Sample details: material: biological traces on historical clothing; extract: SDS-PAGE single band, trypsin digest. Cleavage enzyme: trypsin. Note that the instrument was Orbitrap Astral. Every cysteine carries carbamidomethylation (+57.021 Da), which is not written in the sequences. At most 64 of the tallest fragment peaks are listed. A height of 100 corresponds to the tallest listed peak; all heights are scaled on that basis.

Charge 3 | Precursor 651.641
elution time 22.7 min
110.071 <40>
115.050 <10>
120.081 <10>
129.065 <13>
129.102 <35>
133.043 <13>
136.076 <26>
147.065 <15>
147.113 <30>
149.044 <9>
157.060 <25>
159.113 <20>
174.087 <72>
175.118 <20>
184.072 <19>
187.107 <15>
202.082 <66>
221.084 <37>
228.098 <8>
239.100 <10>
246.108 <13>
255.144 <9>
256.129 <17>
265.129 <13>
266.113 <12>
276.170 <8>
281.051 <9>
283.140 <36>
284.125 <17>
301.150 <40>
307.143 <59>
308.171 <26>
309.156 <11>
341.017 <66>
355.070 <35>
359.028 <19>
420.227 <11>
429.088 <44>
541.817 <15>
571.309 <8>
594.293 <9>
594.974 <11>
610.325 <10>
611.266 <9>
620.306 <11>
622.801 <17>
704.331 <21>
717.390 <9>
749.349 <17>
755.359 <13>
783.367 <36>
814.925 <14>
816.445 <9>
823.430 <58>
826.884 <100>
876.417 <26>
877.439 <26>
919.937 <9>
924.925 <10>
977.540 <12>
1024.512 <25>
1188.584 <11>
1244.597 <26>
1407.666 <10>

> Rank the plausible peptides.
NSVSGTYGYFKEEALCK (confident, 99%)

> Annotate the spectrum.
120.081	immonium F
129.102	y1-H2O
133.043	immonium C(cam)
136.076	immonium Y
147.113	y1
159.113	internal-SV-CO
174.087	a2
184.072	b2-H2O
187.107	internal-SV
202.082	b2
228.098	internal-SGT-H2O
246.108	internal-SGT
276.170	internal-FK
283.140	b3-H2O
284.125	b3-NH3
301.150	b3
307.143	y2
420.227	y3
594.293	y9^2
620.306	y5
622.801	y10^2
704.331	y11^2
749.349	y6
783.367	y13^2
826.884	y14^2
876.417	y15^2
877.439	y7
919.937	y16^2
1024.512	y8
1244.597	y10
1407.666	y11

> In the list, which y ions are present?
y1, y2, y3, y5, y6, y7, y8, y9, y10, y11, y13, y14, y15 and y16.